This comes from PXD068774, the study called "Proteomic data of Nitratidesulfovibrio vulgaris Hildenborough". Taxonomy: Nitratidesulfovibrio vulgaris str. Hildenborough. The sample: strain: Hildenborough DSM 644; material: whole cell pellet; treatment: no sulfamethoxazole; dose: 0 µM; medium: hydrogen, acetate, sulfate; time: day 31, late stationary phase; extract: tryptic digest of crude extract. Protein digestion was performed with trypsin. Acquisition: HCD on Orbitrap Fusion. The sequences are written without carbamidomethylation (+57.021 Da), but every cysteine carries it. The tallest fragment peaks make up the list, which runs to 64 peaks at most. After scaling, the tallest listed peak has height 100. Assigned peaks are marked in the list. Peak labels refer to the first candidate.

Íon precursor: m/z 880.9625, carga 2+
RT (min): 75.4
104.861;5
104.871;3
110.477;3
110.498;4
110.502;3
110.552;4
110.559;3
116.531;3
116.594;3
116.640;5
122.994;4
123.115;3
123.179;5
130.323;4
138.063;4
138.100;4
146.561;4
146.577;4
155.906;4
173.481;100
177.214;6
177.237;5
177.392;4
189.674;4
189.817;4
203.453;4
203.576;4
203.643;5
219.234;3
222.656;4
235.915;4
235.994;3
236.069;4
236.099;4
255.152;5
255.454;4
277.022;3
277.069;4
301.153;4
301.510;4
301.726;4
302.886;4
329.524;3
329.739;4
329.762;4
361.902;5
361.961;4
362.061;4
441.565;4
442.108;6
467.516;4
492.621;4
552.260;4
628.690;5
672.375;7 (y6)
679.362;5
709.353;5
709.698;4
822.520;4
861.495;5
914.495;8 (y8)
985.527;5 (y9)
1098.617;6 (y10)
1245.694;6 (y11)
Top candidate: QTSAGAFLALEPAVTER (confidence 90%)
Modified residues: none
Theoretical neutral mass: 1759.9105 Da
Precursor error: -0.0 ppm
Species: Nitratidesulfovibrio vulgaris
Order not fixed by the main ion series: Q1-A6, L10-E11, P12-R17